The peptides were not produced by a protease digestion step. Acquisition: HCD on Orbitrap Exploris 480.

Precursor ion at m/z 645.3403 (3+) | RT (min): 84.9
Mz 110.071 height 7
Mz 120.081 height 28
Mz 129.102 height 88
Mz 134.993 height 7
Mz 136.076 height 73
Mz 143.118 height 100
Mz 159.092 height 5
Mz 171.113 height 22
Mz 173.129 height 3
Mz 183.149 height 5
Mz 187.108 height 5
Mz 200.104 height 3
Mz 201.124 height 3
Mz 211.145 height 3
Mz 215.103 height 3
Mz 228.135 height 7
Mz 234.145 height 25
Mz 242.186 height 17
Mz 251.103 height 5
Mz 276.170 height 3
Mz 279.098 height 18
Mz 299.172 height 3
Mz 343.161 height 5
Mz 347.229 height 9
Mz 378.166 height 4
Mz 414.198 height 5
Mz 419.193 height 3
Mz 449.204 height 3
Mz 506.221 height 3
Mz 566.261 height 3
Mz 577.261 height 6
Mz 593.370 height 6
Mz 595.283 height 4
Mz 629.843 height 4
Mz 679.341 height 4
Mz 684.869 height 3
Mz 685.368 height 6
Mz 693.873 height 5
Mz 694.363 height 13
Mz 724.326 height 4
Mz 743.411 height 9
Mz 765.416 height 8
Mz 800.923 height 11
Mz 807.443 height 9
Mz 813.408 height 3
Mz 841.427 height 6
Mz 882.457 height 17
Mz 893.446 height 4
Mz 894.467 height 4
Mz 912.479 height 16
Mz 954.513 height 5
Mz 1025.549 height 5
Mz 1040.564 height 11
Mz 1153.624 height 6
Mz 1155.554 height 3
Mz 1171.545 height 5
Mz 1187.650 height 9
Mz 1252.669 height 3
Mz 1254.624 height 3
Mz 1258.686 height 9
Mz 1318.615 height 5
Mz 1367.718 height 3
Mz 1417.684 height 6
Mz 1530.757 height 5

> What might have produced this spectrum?
GLYDVQAFKFGDFVLKS
Probability correct: 99%
Not ruled out: -

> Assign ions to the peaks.
120.081 → imm. F
136.076 → imm. Y
143.118 → a2
171.113 → b2
187.108 → internal DV-CO
200.104 → internal QA
215.103 → internal DV
228.135 → internal VQ
234.145 → y2
242.186 → internal LK
251.103 → internal YD-CO
276.170 → internal FK
279.098 → internal YD
299.172 → internal VQA
343.161 → internal DVQ
347.229 → y3
378.166 → internal YDV
414.198 → internal DVQA
419.193 → internal GDFV
449.204 → b4
593.370 → y5
629.843 → y11^2
684.869 → y12-H2O^2
685.368 → y12-NH3^2
693.873 → y12^2
743.411 → y13^2
765.416 → y7
800.923 → y14^2
882.457 → y15^2
894.467 → y8-H2O
912.479 → y8
1187.650 → y10
1258.686 → y11

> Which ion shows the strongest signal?
m/z 143.118 represents a2, namely the first 2 residues (GL), charge 1+, minus CO.